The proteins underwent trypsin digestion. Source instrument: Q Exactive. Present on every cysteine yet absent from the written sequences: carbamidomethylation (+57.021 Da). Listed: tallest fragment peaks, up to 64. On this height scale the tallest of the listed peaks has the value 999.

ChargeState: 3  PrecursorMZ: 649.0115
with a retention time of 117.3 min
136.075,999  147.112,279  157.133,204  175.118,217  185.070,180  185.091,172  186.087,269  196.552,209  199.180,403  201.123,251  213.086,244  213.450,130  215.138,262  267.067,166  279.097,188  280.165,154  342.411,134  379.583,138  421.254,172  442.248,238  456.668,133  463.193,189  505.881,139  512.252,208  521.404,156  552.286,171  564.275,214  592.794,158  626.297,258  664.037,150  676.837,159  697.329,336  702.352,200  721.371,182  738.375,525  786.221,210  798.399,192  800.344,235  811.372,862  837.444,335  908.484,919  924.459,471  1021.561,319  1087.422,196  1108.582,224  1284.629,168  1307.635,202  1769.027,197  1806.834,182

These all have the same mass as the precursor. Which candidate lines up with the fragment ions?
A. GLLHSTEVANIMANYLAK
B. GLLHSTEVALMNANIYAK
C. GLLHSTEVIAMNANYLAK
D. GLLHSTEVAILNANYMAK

Which one? D, GLLHSTEVAILNANYMAK. b and y ions that find a matching peak: 6 for A, 8 for B, 7 for C and 12 for D.

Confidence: very strong
Peak identities: 136.075 [imm. Y] | 147.112 [y1] | 186.087 [internal-NA] | 201.123 [y2-NH3] | 421.254 [b4] | 463.193 [internal-NANY] | 512.252 [y4] | 626.297 [y5] | 697.329 [y6] | 738.375 [b7] | 811.372 [y7] | 837.444 [b8] | 908.484 [b9] | 924.459 [y8] | 1021.561 [b10] | 1108.582 [y10]